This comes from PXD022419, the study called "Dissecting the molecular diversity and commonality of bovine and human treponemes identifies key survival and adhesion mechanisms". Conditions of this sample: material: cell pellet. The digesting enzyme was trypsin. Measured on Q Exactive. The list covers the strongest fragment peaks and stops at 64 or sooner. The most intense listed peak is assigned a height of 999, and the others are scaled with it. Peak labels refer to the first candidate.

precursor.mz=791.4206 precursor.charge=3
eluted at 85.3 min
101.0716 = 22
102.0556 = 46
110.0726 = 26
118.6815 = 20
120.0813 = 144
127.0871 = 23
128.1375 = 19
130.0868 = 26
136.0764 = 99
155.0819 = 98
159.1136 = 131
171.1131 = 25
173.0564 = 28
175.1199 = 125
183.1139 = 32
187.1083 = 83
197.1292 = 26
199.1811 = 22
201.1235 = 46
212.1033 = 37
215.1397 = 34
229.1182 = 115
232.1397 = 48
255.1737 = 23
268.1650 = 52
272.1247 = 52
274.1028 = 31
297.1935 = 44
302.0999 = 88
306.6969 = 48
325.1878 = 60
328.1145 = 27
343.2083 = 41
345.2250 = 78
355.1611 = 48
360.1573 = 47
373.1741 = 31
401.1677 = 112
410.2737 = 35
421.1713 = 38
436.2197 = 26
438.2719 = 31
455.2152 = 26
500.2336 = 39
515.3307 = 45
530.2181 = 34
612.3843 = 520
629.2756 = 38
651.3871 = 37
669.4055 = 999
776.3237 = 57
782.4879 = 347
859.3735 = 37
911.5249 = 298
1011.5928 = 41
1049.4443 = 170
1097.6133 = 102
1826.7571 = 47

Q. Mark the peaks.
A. 175.1199: y1 +R; 232.1397: y2 +G; 345.2250: y3 +L; 515.3307: y5 +GL; 612.3843: y6 +P; 306.6969: y6++; 669.4055: y7 +G; 782.4879: y8 +L; 911.5249: y9 +E; 272.1247: b3 +VGD; 401.1677: b4 +E; 500.2336: b5 +V; 629.2756: b6 +E; 1049.4443: b10; 859.3735: b8-H2O; 373.1741: a4; 127.0871: GP-CO internal; 155.0819: GP internal; 159.1136: SV-CO internal; 171.1131: LG internal; 173.0564: GD internal; 183.1139: LS-H2O internal; 187.1083: SV internal; 201.1235: LS internal; 212.1033: GPG internal; 229.1182: EV internal; 268.1650: LGP internal; 274.1028: TGD internal; 302.0999: GDE internal; 325.1878: LGPG internal; 421.1713: FTGD internal; 438.2719: PGLLG internal; 102.0556: E immonium; 120.0813: F immonium

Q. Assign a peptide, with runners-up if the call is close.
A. VGDEVEFTGDLLSVELGPGLLGR
P(correct): 0.99

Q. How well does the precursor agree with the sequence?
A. Error +5.4 ppm vs. calculated m/z 791.4163.